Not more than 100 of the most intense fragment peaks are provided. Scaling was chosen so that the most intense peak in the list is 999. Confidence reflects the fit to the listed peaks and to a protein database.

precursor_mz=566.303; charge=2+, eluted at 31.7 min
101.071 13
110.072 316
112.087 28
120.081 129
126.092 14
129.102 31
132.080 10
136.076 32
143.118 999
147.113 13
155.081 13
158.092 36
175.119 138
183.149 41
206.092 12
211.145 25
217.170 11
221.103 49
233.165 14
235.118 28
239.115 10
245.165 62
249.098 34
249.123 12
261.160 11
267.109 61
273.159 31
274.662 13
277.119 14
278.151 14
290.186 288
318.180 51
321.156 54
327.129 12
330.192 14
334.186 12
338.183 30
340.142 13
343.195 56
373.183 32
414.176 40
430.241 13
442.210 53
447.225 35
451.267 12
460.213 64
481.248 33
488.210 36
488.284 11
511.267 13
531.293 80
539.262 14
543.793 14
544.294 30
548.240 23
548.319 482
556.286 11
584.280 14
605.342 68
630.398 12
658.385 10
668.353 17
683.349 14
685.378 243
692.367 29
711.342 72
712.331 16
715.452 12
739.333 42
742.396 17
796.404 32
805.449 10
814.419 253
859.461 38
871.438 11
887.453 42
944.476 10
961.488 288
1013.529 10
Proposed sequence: (cam)-LFEHPLYR (0.90)
Modifications: carbamidomethylation on the N-terminus
Cleavages seen: 7 of 7
Species: Homo sapiens
Peak labels:
110.072: imm(H)
112.087: imm(R-NH3)
120.081: imm(F)
136.076: imm(Y)
143.118: a1
158.092: y1-NH3
175.119: y1
183.149: int. PL-CO
211.145: int. PL
235.118: int. HP
239.115: int. EH-CO
249.098: int. EH-H2O
249.123: int. FE-CO
267.109: int. EH
274.662: y4²⁺
277.119: int. FE
290.186: a2
318.180: b2
321.156: y2-NH3
338.183: y2
343.195: y5²⁺
414.176: int. FEH
447.225: b3
451.267: y3
481.248: y7²⁺
511.267: int. HPLY
531.293: y4-NH3
548.319: y4
556.286: a4
584.280: b4
668.353: y5-NH3
685.378: y5
796.404: y6-H2O
814.419: y6
961.488: y7

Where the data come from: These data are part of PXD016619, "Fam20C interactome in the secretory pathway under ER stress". In terms of species, the sample is from Homo sapiens. Sample details: strain: HepG2; material: cells; genotype: FLAG-tagged Fam20C overexpression; extract: anti-FLAG immunoprecipitation, in-gel digest. The digestion used trypsin. Measured on Q Exactive (HCD).